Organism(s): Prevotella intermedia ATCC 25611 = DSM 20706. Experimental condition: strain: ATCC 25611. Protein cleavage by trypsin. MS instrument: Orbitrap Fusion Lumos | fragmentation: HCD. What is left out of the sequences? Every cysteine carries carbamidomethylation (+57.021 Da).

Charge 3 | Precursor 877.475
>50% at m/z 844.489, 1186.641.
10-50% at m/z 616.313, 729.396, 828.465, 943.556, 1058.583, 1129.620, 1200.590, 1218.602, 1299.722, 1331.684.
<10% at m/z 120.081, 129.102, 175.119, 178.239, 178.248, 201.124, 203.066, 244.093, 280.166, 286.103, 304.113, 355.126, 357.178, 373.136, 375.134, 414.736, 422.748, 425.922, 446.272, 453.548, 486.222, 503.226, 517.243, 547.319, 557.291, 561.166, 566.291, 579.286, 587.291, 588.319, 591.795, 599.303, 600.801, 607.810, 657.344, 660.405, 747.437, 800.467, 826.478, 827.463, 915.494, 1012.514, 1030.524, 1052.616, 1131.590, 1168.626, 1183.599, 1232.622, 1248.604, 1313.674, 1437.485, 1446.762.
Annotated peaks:
844.489: y8
1186.641: y12
828.465: b7
943.556: y9
1058.583: y10
1129.620: y11
729.396: b6
1331.684: b12
616.313: b5
1299.722: y13
1200.590: b11-H2O
1218.602: b11
600.801: b11-H2O++
422.748: y8++
1313.674: b12-H2O
547.319: y5
747.437: y7
175.119: y1
414.736: b7++
357.178: int(IGAD)
827.463: y8-NH3
244.093: int(GAD)
826.478: y8-H2O
1030.524: b9
503.226: b4
657.344: b12-H2O++
566.291: b10++
800.467: a7
286.103: int(SDT-H2O)
557.291: int(PSITTG)
1168.626: y12-H2O
915.494: b8
588.319: a5
660.405: y6
304.113: int(SDT)
375.134: int(CDV)
1012.514: b9-H2O
203.066: int(SD)
446.272: y4
201.124: int(SL)
Candidate: KCDVILVSDTSLIGADVPSITTGLR (prob. 0.99)
Modified residues: only the fixed ones
Elemental formula: C113H196N30O39S
Share of listed intensity explained: 86%
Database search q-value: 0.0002
Specificity: one end was not made by the enzyme
Residues whose order the peaks leave open: K1-V4, T22-L24